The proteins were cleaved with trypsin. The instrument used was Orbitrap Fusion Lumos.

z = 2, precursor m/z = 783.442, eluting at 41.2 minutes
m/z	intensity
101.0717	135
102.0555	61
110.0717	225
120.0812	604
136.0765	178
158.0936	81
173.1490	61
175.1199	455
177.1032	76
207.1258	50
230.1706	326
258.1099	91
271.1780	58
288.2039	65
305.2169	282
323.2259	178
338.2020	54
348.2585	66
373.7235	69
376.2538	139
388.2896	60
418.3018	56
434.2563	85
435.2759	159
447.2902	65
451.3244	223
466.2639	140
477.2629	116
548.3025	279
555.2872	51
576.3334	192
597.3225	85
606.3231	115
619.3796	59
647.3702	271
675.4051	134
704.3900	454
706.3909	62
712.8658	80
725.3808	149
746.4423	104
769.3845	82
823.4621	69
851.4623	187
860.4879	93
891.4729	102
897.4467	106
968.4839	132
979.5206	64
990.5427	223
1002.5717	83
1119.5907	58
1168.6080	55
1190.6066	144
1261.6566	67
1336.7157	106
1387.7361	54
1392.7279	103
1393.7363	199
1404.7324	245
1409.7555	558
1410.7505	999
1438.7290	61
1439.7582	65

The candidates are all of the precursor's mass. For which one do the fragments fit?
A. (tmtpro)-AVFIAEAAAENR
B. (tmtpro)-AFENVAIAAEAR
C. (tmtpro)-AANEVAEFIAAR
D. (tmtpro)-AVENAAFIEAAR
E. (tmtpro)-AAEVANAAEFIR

Answer E: (tmtpro)-AAEVANAAEFIR.

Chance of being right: 90%
Marked peaks: imm(F) 120.08; y1 175.12; whole tag 305.22; y9 990.54; b3 576.33; y3 435.28; y11 1190.61; b1 376.25; b4 675.41; b5 746.44; y8 891.47; b6 860.49; b8 1002.57; y1-NH3 158.09; b10-NH3 1261.66; a1 348.26; b2 447.29; y2 288.20; y6 706.39; imm(E) 102.06; y2-NH3 271.18; y10 1119.59